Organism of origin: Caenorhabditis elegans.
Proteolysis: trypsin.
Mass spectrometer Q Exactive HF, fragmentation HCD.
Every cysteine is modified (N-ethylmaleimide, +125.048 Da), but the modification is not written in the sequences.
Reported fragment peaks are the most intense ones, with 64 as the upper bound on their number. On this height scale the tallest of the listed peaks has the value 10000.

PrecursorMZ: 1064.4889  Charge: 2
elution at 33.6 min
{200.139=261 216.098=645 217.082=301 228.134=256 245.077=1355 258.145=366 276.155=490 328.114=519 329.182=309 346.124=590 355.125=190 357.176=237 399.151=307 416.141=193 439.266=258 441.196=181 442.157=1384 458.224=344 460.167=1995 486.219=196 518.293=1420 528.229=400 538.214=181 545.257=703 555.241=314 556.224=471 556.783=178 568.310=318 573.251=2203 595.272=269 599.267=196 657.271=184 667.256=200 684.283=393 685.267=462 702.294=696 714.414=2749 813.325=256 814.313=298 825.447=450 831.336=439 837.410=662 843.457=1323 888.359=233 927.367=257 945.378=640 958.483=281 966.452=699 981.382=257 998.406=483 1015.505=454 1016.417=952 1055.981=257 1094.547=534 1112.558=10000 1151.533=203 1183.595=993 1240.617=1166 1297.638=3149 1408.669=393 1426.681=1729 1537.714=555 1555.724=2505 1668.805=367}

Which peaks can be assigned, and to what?
  276.155 y2 +EK
  518.293 y3 +K[+114.0429]
  714.414 y5 +PV
  843.457 y6 +E
  958.483 y7 +D
  1015.505 y8 +G
  1112.558 y9 +P
  556.783 y9++
  1183.595 y10 +A
  1240.617 y11 +G
  1297.638 y12 +G
  1426.681 y13 +E
  1555.724 y14 +E
  1668.805 y15 +I
  245.077 b2 +DE
  346.124 b3 +T
  460.167 b4 +N
  573.251 b5 +I
  702.294 b6 +E
  831.336 b7 +E
  888.359 b8 +G
  945.378 b9 +G
  1016.417 b10 +A
  258.145 y2-H2O
  825.447 y6-H2O
  1094.547 y9-H2O
  1408.669 y13-H2O
  1537.714 y14-H2O
  328.114 b3-H2O
  442.157 b4-H2O
  555.241 b5-H2O
  556.224 b5-NH3
  684.283 b6-H2O
  685.267 b6-NH3
  813.325 b7-H2O
  814.313 b7-NH3
  927.367 b9-H2O
  998.406 b10-H2O
  217.082 a2
  545.257 a5
  1055.981 precursor-NH3++
  200.139 internal-NI-CO
  216.098 internal-TN
  228.134 internal-NI
  329.182 internal-TNI
  357.176 internal-NIE
  399.151 internal-PGDE
  439.266 internal-PVK[+114.0429]
  441.196 internal-DEPV
  458.224 internal-ETNI
  486.219 internal-NIEE
  568.310 internal-EPVK[+114.0429]
  595.272 internal-PGDEPV

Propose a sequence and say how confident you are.
DETNIEEGGAPGDEPVK[+114.0429]EK
Confidence: secure

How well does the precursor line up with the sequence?
The expected m/z is 1064.4875, making the error +1.3 ppm.

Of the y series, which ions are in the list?
y2, y3, y5, y6, y7, y8, y9, y10, y11, y12, y13, y14 and y15.

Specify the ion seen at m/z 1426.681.
m/z 1426.681: y13, the last 13 residues (EGGAPGDEPVKEK), charge 1+.

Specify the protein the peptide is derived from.
Caveolin-1 (cav-1, Q94051), residues 56 to 74.